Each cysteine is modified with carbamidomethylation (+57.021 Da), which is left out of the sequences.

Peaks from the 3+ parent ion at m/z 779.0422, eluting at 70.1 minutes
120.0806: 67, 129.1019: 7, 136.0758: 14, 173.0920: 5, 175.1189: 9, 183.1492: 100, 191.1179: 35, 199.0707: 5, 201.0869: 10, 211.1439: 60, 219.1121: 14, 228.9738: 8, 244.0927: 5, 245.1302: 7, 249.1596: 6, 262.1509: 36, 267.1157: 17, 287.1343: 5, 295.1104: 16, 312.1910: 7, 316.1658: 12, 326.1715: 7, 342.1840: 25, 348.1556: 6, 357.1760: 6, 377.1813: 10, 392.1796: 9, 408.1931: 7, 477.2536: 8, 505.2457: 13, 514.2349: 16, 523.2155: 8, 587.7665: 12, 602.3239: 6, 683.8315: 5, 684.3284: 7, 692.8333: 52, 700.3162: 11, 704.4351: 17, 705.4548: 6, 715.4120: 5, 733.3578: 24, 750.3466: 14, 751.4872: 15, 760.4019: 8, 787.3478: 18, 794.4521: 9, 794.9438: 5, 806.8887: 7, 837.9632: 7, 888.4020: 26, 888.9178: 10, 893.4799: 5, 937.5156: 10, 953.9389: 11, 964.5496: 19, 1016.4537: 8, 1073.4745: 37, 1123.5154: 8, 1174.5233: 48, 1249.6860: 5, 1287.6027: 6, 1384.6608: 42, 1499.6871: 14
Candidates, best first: {"AFPIMYLDPITGQTSWHDSR": "near certain"}
PTMs: none
Formula: C106H155N27O31S
Precursor mass error: -2.4 ppm
Explained intensity: 80%
Bond coverage: 17 of 19
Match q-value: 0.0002
Observed mass: 2334.105 Da
Order not fixed by the main ion series: A1-F2, M5-Y6
Fragment assignments: 120.08: imm. F, 136.08: imm. Y, 175.12: y1, 183.15: int(PI-CO), 191.12: a2, 211.14: int(PI), 219.11: b2, 245.13: int(FP), 262.15: y2, 267.12: int(MY-CO), 287.13: int(TGQ), 295.11: int(MY), 312.19: int(PIT), 316.17: b3, 326.17: int(LDP), 342.18: int(PIM), 377.18: y3, 392.18: int(YLD), 408.19: int(IMY), 505.25: int(PIMY), 514.23: y4, 587.77: y10^2, 683.83: y12-H2O^2, 684.33: y12-H2O^2 13C, 692.83: y12^2, 700.32: y5, 733.36: int(PIMYLD), 750.35: y13^2, 787.35: y6, 806.89: y14^2, 888.40: y7, 953.94: y16^2, 1016.45: y8, 1073.47: y9, 1174.52: y10, 1287.60: y11, 1384.66: y12, 1499.69: y13

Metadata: The sample: organism: Metallosphaera javensis and Candidatus Micrarchaeota ARM-1; material: whole cells; treatment: co-culture with symbiont ARM-1. Proteins were digested with trypsin. Peptides were fragmented with HCD and the spectra were recorded on Orbitrap Exploris 480.